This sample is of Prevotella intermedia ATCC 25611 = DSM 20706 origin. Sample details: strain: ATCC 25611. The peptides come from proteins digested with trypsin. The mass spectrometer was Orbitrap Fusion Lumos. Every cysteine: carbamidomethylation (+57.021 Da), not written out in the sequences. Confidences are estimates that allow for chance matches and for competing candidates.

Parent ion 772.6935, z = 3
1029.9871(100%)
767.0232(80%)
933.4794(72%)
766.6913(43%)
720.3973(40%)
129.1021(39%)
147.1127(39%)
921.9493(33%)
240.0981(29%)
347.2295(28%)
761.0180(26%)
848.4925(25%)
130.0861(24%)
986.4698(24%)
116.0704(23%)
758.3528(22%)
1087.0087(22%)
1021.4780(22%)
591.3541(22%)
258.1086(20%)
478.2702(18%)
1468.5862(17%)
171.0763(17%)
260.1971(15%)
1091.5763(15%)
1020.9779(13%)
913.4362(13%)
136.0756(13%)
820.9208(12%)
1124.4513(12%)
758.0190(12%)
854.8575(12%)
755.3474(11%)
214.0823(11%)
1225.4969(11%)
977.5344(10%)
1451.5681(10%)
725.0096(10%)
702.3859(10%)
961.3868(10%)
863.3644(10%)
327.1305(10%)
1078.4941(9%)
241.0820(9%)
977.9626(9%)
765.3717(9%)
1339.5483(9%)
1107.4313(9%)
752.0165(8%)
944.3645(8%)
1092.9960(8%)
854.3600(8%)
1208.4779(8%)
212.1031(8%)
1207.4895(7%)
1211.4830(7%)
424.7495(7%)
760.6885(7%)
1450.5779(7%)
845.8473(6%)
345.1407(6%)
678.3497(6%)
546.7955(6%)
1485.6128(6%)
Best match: [Acetyl]-TNSESDREYTNEKELMSLK
Confidence: 85%
PTMs: acetylation on the N-terminus
Precursor error: -0.0 ppm
Share of listed intensity explained: 80%
Backbone bonds with an ion: 16 of 18
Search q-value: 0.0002
Stretches of unproven order: S5-D6, R7-E8
Ion assignments: 147.11 is y1, 260.20 is y2, 347.23 is y3, 478.27 is y4, 591.35 is y5, 720.40 is y6, 848.49 is y7, 424.75 is y7^2+, 977.53 is y8, 1091.58 is y9, 678.35 is y11^2+, 820.92 is y13^2+, 921.95 is y15^2+, 986.47 is y16^2+, 1029.99 is y17^2+, 1087.01 is y18^2+, 725.01 is y18^3+, 258.11 is b2, 345.14 is b3, 961.39 is b8, 1124.45 is b9, 1225.50 is b10, 1339.55 is b11, 1468.59 is b12, 863.36 is b14^2+, 129.10 is y1-18, 130.09 is y1-17, 702.39 is y6-18, 913.44 is y15-17^2+, 977.96 is y16-17^2+, 1020.98 is y17-18^2+, 1021.48 is y17-17^2+, 1078.49 is y18-17^2+, 240.10 is b2-18, 241.08 is b2-17, 327.13 is b3-18, 944.36 is b8-17, 1107.43 is b9-17, 1207.49 is b10-18, 1208.48 is b10-17, 1450.58 is b12-18, 1451.57 is b12-17, 854.36 is b14-18^2+, 854.86 is b14-17^2+, 116.07 is a1, 766.69 is prec-18^3+, 767.02 is prec-17^3+, 136.08 is Y immonium